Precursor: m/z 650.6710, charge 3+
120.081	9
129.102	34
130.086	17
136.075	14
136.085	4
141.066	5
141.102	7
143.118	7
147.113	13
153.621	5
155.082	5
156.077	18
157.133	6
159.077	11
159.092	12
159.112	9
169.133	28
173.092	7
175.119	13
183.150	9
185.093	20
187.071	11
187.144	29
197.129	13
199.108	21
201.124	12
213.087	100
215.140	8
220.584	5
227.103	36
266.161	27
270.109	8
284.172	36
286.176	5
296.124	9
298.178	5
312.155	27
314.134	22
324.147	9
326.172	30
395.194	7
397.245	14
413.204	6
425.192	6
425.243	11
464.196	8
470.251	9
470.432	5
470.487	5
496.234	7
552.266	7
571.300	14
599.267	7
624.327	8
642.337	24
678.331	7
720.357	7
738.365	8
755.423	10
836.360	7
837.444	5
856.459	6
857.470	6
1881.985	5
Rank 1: VPDLPESVADATIATWHK (prob. 98%)
Calculated mass: 1948.9894 Da
Share of listed intensity explained: 49%
Bond coverage: 12 of 17
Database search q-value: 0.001
Order not shown by the fragments: V1-P2, P5-S7, A9-A11
Peak identities: 147.113 [y1 +K]; 284.172 [y2 +H]; 470.251 [y3 +W]; 571.300 [y4 +T]; 642.337 [y5 +A]; 755.423 [y6 +I]; 856.459 [y7 +T]; 197.129 [b2 +VP]; 312.155 [b3 +D]; 425.243 [b4 +L]; 738.365 [b7 +PES]; 837.444 [b8 +V]; 129.102 [y1-18]; 130.086 [y1-17]; 266.161 [y2-18]; 624.327 [y5-18]; 720.357 [b7-18]; 169.133 [a2]; 397.245 [a4]; 286.176 [int. ATI]; 296.124 [int. PES-18]; 314.134 [int. PES]; 326.172 [int. PDL]; 413.204 [int. PESV]; 425.192 [int. TWH]; 496.234 [int. ATWH]; 552.266 [int. PDLPE]; 599.267 [int. PESVAD]; 159.092 [W immonium]

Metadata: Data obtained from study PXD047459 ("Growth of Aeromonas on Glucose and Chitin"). Species in the dataset: Aeromonas bestiarum and Aeromonas rivuli. Sample conditions: strain: DSM 13956; material: culture supernatant (secretome); medium: M9 minimal medium with amorphous chitin 0.5 g/L. Cleavage enzyme: trypsin. The fragmentation method was HCD, and the measurements were made on Q Exactive HF.